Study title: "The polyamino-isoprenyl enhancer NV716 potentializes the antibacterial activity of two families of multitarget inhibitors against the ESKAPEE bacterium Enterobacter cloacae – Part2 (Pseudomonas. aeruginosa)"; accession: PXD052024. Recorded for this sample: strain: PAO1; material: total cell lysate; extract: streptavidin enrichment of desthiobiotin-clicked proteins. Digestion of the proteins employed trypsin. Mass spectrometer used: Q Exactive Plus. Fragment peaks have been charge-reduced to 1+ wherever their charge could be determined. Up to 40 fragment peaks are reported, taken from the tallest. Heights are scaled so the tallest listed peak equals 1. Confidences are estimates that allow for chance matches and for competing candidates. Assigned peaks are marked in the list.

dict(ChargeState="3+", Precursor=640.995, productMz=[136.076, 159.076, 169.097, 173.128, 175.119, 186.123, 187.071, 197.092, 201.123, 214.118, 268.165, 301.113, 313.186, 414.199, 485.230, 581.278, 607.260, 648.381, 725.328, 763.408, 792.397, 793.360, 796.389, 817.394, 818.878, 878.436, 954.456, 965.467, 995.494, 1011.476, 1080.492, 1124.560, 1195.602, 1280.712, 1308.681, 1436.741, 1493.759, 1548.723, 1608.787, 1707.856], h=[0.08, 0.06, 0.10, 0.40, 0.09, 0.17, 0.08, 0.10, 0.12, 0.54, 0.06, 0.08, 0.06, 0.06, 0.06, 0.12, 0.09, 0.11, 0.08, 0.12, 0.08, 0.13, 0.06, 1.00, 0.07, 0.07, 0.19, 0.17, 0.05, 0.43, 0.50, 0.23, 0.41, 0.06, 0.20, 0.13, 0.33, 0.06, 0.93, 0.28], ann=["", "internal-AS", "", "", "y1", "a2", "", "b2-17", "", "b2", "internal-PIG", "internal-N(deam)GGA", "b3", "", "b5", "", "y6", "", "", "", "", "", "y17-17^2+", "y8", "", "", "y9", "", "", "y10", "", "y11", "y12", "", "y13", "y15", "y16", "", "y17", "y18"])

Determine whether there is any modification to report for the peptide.
Yes, this peptide has deamidation on N4 and carbamidomethylation on C19.

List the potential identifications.
VNVN(deam)GGAIALGHPIGASGC(cam)R
Confidence in the match: 0.98